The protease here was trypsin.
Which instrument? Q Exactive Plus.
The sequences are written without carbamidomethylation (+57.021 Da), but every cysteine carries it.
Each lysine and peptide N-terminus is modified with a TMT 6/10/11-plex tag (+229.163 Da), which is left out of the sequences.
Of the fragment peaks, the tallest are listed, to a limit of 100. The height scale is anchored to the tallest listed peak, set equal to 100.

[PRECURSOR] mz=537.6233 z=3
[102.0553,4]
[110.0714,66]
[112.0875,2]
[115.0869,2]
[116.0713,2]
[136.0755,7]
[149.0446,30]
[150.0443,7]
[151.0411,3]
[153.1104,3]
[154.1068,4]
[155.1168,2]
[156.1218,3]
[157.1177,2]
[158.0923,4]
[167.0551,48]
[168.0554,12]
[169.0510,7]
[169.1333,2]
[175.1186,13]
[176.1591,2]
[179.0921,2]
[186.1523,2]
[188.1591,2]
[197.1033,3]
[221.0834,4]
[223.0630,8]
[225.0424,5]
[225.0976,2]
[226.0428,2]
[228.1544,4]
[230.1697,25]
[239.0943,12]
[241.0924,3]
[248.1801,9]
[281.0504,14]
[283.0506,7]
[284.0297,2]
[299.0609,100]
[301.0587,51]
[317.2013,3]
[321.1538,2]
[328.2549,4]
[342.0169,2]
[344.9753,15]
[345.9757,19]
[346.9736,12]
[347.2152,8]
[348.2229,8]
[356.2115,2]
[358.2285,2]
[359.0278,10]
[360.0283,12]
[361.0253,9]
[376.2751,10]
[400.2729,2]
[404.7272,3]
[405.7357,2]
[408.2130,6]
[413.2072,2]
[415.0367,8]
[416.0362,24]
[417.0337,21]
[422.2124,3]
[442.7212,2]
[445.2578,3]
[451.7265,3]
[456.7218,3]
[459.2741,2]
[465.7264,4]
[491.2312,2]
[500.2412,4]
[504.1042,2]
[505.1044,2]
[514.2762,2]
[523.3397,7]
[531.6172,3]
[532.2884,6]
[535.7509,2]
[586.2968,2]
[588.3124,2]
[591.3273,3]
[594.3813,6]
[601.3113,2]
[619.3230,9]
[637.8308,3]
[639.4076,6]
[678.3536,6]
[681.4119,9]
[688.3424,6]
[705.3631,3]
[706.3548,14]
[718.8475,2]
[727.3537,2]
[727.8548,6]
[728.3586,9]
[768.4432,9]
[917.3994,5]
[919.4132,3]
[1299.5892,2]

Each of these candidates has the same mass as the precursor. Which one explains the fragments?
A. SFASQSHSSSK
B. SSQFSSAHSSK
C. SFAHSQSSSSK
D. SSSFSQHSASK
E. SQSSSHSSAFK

Option E. Number of matched b and y ions: 2 for A, 3 for B, 2 for C, 2 for D and 12 for E.

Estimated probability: 0.99
Identified fragments:
110.0714	imm. H
230.1697	cleaved tag
706.3548	b5
376.2751	y1
619.3230	b4
681.4119	y4
768.4432	y5
523.3397	y2
688.3424	b5-H2O
532.2884	b3
594.3813	y3
465.7264	b7++
500.2412	b8-H2O++
445.2578	b2
422.2124	b6++
456.7218	b7-H2O++
591.3273	a4
531.6172	precursor-H2O+++
317.2013	b1
601.3113	b4-H2O
514.2762	b3-H2O
413.2072	b6-H2O++
535.7509	b9-H2O++